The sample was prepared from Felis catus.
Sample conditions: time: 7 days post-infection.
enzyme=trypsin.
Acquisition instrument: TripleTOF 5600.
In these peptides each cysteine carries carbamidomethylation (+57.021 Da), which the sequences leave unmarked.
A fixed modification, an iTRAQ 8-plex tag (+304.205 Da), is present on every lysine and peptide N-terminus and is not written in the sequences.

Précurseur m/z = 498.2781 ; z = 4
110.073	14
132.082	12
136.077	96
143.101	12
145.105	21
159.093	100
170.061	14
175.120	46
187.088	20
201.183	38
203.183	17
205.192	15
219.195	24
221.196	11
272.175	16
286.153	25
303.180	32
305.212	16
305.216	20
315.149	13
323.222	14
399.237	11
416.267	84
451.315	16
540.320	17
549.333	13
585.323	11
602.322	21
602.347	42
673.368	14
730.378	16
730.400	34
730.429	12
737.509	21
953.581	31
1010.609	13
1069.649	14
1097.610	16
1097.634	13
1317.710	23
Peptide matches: {"KTDGSYGAWIQR": 0.99}
Chemical formula: C75[13C]14H140N24[15N]2O25 | Monoisotopic mass: 1989.0893 Da | Matched intensity: 66% | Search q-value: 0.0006 | Protein match: C4a anaphylatoxin (A0ABI7YU38) | Location: 1165-1176 | Protein's organism: Felis catus | Neutral mass: 1989.083 Da | Residues the ladder does not order: T2-D3
Assigned peaks: 136.077 [immonium Y] | 159.093 [immonium W] | 175.120 [y1] | 286.153 [y2-NH3] | 303.180 [y2] | 305.212 [tag ion] | 399.237 [y3-NH3] | 416.267 [y3] | 540.320 [b5-H2O++] | 549.333 [b5++] | 585.323 [y4-NH3] | 602.347 [y4] | 673.368 [y5] | 730.400 [y6] | 737.509 [b1] | 953.581 [b3] | 1010.609 [b4] | 1069.649 [a5] | 1097.634 [b5] | 1317.710 [b7]